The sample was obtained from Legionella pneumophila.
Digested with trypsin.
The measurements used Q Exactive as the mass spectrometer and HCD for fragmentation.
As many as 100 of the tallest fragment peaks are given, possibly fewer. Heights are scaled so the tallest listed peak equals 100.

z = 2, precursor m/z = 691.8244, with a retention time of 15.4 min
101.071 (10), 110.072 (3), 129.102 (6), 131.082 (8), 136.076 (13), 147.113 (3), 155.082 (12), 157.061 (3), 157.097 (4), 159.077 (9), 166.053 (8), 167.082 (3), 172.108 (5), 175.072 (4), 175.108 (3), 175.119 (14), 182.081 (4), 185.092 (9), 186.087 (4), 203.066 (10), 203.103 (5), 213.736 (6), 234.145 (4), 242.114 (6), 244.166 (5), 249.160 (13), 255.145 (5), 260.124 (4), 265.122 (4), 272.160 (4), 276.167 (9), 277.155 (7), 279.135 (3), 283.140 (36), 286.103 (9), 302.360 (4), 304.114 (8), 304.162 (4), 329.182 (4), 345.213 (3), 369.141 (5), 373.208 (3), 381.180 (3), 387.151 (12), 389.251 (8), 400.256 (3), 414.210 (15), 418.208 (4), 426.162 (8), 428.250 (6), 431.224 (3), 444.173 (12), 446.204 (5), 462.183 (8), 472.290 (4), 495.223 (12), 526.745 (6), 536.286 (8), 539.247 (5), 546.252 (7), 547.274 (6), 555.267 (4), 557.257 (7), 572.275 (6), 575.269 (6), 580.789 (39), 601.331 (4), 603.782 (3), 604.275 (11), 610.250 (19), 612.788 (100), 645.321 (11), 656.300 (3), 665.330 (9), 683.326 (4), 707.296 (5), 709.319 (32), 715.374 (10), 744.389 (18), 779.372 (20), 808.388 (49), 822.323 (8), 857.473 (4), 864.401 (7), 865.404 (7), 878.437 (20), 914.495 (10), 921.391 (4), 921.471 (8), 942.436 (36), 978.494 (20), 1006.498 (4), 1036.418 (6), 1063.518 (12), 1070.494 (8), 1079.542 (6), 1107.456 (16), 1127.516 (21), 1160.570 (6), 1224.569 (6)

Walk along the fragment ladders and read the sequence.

The precursor, m/z 691.8244 with charge state 2+, has neutral mass 1381.634 Da.

With water plus a proton (19.018) as the starting point, the y ladder from the C-terminus reads:
y1 175.119: +156.101 = R
y2 276.167: +101.048 = T
y3 389.251: +113.084 = L/I
y4 536.286: +147.035 = M(+15.99)
y5 665.330: +129.044 = E
y6 779.372: +114.042 = N
y7 942.436: +163.064 = Y
y8 1070.494: +128.058 = Q
y9 1127.516: +57.022 = G
y10 1224.569: +97.053 = P
From the end of the y ladder to the whole peptide (MH+): 158.07 = maybe A + S, or G + T; order not shown

b-ion series, N-terminus onward, starting at 1.007 (a proton):
b2 159.077: +158.070 = maybe A + S, or G + T; order not shown
b? 604.275: +445.198 = a gap that this step does not resolve

Putting the steps together: [158.070 Da]PGQYNEM(+15.99)LTR. This is not a full sequence. Leu and Ile weigh the same, so both are written L.

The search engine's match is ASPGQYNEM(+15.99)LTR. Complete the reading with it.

- AS: calculated 158.069, observed 158.070
Its calculated mass is 1381.630 Da, and the precursor gives 1381.634.

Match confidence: high
Ion assignments:
imm(Q) 101.071
a2 131.082
imm(Y) 136.076
b2 159.077
y1 175.119
SPG internal 242.114
y2 276.167
PGQ internal 283.140
y6-H2O++ 381.180
y3 389.251
PGQY internal 446.204
y4-CH4SO 472.290
y8-H2O++ 526.745
y4 536.286
y10-CH4SO++ 580.789
y5-CH4SO 601.331
y10-H2O++ 603.782
b6 604.275
y10++ 612.788
y11++ 656.300
y5 665.330
y6-CH4SO 715.374
y6 779.372
y7-CH4SO 878.437
y7 942.436
y8-CH4SO 1006.498
y9-CH4SO 1063.518
y8 1070.494
y9 1127.516
y10-CH4SO 1160.570
y10 1224.569
Apparently also in the isolation window: LYADVDSNSDER, 2+, precursor 692.31. Ions: b2 277.155, y2 304.162, y6 707.296, y7 822.323, y8 921.391, y9 1036.418, y10 1107.456